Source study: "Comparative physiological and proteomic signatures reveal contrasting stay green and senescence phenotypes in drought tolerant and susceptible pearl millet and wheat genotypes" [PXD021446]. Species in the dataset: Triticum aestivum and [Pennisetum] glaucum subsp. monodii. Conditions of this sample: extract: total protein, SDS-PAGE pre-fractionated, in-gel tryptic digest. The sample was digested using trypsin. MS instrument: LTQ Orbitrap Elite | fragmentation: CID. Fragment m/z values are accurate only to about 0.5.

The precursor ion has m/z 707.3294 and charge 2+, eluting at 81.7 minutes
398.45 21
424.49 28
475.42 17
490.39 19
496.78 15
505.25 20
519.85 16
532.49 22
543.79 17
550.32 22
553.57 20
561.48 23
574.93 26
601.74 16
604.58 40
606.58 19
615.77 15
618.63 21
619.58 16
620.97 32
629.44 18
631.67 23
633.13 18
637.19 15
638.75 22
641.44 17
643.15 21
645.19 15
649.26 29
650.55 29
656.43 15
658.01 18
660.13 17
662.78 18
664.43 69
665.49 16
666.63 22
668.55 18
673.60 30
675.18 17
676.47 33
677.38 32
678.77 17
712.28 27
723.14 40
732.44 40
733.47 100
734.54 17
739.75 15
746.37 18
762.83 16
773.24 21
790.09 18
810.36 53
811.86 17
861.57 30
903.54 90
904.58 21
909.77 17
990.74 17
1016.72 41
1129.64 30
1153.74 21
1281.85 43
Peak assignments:
424.49 → y4
553.57 → y5
810.36 → y7
505.25 → b4
604.58 → b5
732.44 → b6
861.57 → b7
990.74 → b8
1153.74 → b9
1281.85 → b11
Best hit: VYEIVQEEYGAN
Chance of being right: 0.99
Chemical formula: C63H92N14O23 | Calculated monoisotopic mass: 1412.6460 Da | Share of listed intensity explained: 19% | Neutral mass: 1412.644 Da | Stretches of unproven order: V1-I4, G10-A11